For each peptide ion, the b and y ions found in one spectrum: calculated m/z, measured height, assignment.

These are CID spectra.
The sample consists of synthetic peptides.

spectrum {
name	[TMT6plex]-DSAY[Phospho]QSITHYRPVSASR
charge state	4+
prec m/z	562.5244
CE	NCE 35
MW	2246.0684
175.119,30 y1+|262.151,20 y2+|308.674,30 y6++|333.188,10 y3+|345.197,60 b1+|358.193,90 y9+++
386.725,40 y7++|420.220,50 y4+|429.570,140 y11+++|432.229,70 b2+|458.581,90 y12+++|468.257,290 y8++
501.267,60 y13+++|503.266,380 b3+|519.289,140 y5+|536.786,470 y9++|544.585,370 b11+++|576.936,40 b12+++
582.277,60 y14+++|587.310,999 y10++|605.956,20 y15+++|609.959,30 b13+++|616.341,110 y6+|634.967,100 y16+++
638.970,30 b14+++|643.852,310 y11++|656.792,50 b9++|662.649,50 b15+++|687.368,659 y12++|691.660,90 b16+++
738.324,20 b10++|746.296,210 b4+|751.397,190 y13++|772.442,10 y7+|816.374,40 b11++|864.901,20 b12++
872.912,10 y14++|874.355,90 b5+|951.947,10 y16++|961.387,50 b6+
}

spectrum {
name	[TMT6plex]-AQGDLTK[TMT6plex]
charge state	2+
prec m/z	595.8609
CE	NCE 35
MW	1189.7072
301.207,360 b1+|353.221,40 y4++|376.276,659 y1+|429.266,330 b2+|477.323,340 y2+|486.287,240 b3+
590.407,999 y3+|601.314,719 b4+|705.434,140 y4+|714.398,220 b5+|762.456,420 y5+|815.446,240 b6+
890.514,340 y6+
}

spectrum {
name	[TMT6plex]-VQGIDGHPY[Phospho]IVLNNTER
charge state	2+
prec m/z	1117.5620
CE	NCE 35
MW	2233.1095
329.239,30 b1+|405.209,10 y3+|457.297,90 b2+|514.319,60 b3+|519.252,20 y4+|627.403,100 b4+
633.295,50 y5+|695.342,20 b10++|742.430,999 b5+|744.876,70 b11++|746.379,80 y6+|799.451,60 b6+
801.418,10 b12++|845.448,80 y7+|858.440,20 b13++|860.906,10 y14++|889.417,20 y15++|915.461,10 b14++
936.510,440 b7+|953.446,30 y16++|958.532,40 y8+|1030.506,50 b16++|1033.563,30 b8+|1201.561,80 y9+
1276.593,20 b9+|1298.614,410 y10+|1389.677,20 b10+|1435.673,20 y11+|1488.745,20 b11+|1492.694,529 y12+
1601.829,30 b12+|1607.721,40 y13+|1715.872,20 b13+
}

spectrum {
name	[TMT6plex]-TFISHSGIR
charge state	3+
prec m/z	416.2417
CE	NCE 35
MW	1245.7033
175.119,90 y1+|288.203,20 y2+|328.677,240 y6++|331.218,70 b1+|345.224,330 y3+|432.257,999 y4+
451.750,320 b6++|458.754,10 y8++|478.286,669 b2+|480.261,100 b7++|536.803,90 b8++|569.315,260 y5+
591.370,539 b3+|656.347,180 y6+|678.402,529 b4+
}

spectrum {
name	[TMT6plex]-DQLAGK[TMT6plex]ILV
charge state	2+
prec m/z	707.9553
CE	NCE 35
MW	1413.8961
345.197,160 b1+|473.256,130 b2+|535.860,30 y8++|536.332,579 b6++|586.340,140 b3+|592.874,819 b7++
649.416,999 b8++|657.377,140 b4+|701.512,20 y4+|714.398,20 b5+|758.534,150 y5+|829.571,180 y6+
942.655,80 y7+|1070.714,120 y8+|1071.656,70 b6+
}

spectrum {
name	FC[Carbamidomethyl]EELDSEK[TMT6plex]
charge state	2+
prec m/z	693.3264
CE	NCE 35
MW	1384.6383
308.106,231 b2+|354.192,37 y4++|376.276,840 y1+|410.734,24 y5++|437.149,195 b3+|475.256,37 y6++
505.318,475 y2+|539.777,73 y7++|566.192,305 b4+|592.350,755 y3+|619.792,244 y8++|679.276,560 b5+
707.377,999 y4+|794.303,414 b6+|820.461,524 y5+|881.335,158 b7+|949.504,280 y6+|1010.377,280 b8+
1078.547,463 y7+
}

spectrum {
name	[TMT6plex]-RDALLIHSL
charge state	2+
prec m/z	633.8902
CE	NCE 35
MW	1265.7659
343.213,10 b4++|356.193,160 y3+|386.271,40 b1+|399.755,50 b5++|456.297,190 b6++|469.277,40 y4+
501.298,140 b2+|524.827,999 b7++|568.343,380 b8++|572.335,20 b3+|582.361,30 y5+|685.419,60 b4+
766.482,110 y7+|798.503,220 b5+|881.509,20 y8+|911.588,609 b6+|1048.646,20 b7+
}

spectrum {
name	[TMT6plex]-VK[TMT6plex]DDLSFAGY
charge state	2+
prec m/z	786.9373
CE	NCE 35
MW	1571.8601
329.239,30 b1+|457.208,20 y4+|515.321,100 b5++|544.240,50 y5+|558.837,340 b6++|622.822,30 y9++
632.371,519 b7++|657.324,20 y6+|667.890,999 b8++|686.497,50 b2+|696.400,719 b9++|772.351,40 y7+
801.523,90 b3+|916.550,100 b4+|1029.635,40 b5+|1116.667,50 b6+|1244.636,50 y9+|1263.735,20 b7+
}

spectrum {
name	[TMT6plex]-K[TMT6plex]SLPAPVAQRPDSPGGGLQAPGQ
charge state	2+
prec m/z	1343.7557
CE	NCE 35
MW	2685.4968
587.428,130 b1+|668.834,20 y14++|674.460,120 b2+|784.395,10 y9+|787.544,220 b3+|860.020,559 b12++
881.448,50 y10+|884.597,20 b4+|903.536,30 b13++|950.487,20 y20++|955.634,150 b5+|968.480,190 y11+
980.573,30 b15++|1009.083,20 b16++|1037.594,40 b17++|1052.687,10 b6+|1094.136,90 b18++|1151.755,80 b7+
1158.165,360 b19++|1180.559,140 y13+|1193.684,699 b20++|1222.792,50 b8+|1242.210,40 b21++|1270.721,180 b22++
1350.851,30 b9+|1464.719,40 y15+|1506.952,90 b10+|1535.756,80 y16+|1604.005,10 b11+|1719.032,999 b12+
1731.877,130 y18+|1802.914,20 y19+|1806.064,60 b13+|1899.967,290 y20+
}

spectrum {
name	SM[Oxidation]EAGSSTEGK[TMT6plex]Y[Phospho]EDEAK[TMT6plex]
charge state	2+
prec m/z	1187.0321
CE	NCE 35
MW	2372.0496
376.276,60 y1+|435.154,20 b4+|447.313,360 y2+|492.176,20 b5+|576.355,999 y3+|655.808,40 b11++
691.382,70 y4+|739.371,460 y8++|820.425,50 y5+|841.845,20 b13++|854.416,310 y10++|896.330,170 b9+
897.932,340 y11++|899.358,30 b14++|941.448,240 y12++|953.352,140 b10+|963.879,50 b15++|969.959,500 y13++
999.398,80 b16++|1005.477,350 y14++|1063.455,390 y6+|1069.998,380 y15++|1143.516,290 y16++|1310.610,10 b11+
1420.713,100 y7+|1477.734,539 y8+|1553.639,80 b12+|1606.777,50 y9+|1682.682,60 b13+|1707.824,20 y10+
1794.856,10 y11+|1797.709,190 b14+|1926.751,140 b15+|1997.788,90 b16+
}